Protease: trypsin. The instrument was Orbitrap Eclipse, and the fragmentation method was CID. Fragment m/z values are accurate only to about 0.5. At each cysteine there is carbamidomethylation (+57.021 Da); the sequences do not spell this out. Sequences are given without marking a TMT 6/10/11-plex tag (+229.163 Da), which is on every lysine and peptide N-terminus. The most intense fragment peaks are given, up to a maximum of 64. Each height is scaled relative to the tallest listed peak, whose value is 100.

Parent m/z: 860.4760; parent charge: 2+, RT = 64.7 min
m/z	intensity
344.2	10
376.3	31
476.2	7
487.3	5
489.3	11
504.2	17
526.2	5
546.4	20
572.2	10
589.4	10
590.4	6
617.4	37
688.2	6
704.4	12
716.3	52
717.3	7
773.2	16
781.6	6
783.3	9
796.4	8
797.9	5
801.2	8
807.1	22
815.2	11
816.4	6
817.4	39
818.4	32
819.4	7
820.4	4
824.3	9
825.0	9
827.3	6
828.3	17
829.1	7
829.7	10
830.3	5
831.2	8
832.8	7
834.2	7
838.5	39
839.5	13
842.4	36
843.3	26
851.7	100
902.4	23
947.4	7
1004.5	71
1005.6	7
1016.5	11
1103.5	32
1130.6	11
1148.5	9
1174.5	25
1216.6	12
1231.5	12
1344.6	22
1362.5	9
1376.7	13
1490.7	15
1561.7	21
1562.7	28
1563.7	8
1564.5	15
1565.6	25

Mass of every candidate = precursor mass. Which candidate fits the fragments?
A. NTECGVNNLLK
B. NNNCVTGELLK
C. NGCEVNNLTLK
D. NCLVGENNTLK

Option D: NCLVGENNTLK. Matches (b and y ions) = 9 for A, 9 for B, 9 for C and 20 for D.

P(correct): 0.99
What each peak is: 376.3 is y1 | 489.3 is y2 | 704.4 is y4 | 818.4 is y5 | 947.4 is y6 | 1004.5 is y7 | 1103.5 is y8 | 1216.6 is y9 | 1376.7 is y10 | 344.2 is b1 | 504.2 is b2 | 617.4 is b3 | 716.3 is b4 | 902.4 is b6 | 1016.5 is b7 | 1231.5 is b9 | 1344.6 is b10 | 572.2 is y3-H2O | 487.3 is b2-NH3 | 476.2 is a2 | 688.2 is a4 | 851.7 is prec-H2O(2+) | 717.3 is b4 iso1 | 819.4 is y5 iso1 | 1005.6 is y7 iso1